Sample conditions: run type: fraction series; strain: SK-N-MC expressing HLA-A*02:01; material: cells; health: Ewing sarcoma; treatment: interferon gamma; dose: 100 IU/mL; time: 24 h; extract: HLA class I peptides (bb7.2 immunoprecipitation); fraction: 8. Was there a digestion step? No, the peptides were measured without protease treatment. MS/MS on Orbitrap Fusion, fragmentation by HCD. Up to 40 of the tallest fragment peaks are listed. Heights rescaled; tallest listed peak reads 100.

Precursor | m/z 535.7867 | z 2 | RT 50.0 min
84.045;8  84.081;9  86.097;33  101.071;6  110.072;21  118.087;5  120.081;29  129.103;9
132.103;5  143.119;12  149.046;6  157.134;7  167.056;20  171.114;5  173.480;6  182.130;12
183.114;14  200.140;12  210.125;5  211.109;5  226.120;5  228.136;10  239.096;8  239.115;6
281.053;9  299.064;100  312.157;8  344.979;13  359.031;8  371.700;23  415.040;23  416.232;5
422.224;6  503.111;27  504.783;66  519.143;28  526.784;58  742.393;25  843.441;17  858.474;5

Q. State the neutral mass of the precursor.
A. The neutral mass is 1069.559 Da, from (m/z − 1.00728) × 2.

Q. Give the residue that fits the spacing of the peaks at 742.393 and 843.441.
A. A gap of 101.048 fits threonine (T), residue mass 101.048.

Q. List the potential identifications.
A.
  QVTPQTHFI, probability 98%

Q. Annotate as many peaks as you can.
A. imm. Q-NH3 at 84.045, imm. L/I at 86.097, a1 at 101.071, imm. H at 110.072, imm. F at 120.081, y1 at 132.103, a2 at 200.140, b2-H2O at 210.125, b2-NH3 at 211.109, b2 at 228.136, b3-NH3 at 312.157, y6++ at 371.700, y3 at 416.232, y7++ at 422.224, precursor-H2O++ at 526.784, y6 at 742.393, y7 at 843.441

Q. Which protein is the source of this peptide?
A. PITH domain-containing protein 1 (PITHD1, Q9GZP4), residues 202 to 210.

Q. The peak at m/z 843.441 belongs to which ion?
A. m/z 843.441 is assigned as y7, that is, the last 7 residues (TPQTHFI), charge 1+.

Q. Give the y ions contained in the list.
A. y1, y3, y6 and y7.